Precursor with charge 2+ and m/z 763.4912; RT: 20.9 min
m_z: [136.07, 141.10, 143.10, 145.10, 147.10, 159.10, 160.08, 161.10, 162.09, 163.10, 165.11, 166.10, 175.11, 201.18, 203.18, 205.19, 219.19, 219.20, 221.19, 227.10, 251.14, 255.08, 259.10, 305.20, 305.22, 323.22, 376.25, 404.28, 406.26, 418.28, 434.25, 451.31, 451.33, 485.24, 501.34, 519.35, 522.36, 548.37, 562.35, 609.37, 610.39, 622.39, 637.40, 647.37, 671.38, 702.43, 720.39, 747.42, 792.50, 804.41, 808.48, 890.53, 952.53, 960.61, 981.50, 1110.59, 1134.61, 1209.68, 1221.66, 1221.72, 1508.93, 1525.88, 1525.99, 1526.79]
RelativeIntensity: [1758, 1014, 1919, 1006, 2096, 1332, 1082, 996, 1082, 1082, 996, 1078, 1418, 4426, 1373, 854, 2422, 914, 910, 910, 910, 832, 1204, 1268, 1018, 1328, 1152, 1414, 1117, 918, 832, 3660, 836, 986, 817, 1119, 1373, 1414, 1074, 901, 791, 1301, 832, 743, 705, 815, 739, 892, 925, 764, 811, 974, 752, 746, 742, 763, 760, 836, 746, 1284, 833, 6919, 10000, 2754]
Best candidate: (+304.21)-AFVAVSVPK(+304.21)
Estimated confidence: fairly confident
Next best: none
Modified residues: an iTRAQ 8-plex tag on the N-terminus and an iTRAQ 8-plex tag on K9
Monoisotopic mass: 1524.9489 Da
Bond coverage: 5 of 8
Residues whose order the peaks leave open: F2-V3, A4-V5, S6-V7
Peak assignments:
451.31: y1
548.37: y2
376.25: b1
622.39: b3
792.50: b5

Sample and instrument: The sample under study is from Arachis hypogaea. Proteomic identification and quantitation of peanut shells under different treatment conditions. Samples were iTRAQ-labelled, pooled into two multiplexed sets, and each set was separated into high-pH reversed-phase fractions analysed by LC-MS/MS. Experimental condition: run type: fraction series; material: shell; extract: high-pH reversed-phase peptide fraction; itraq channels: mixed treatment conditions. The sample was digested using trypsin. Instrument used: TripleTOF 5600.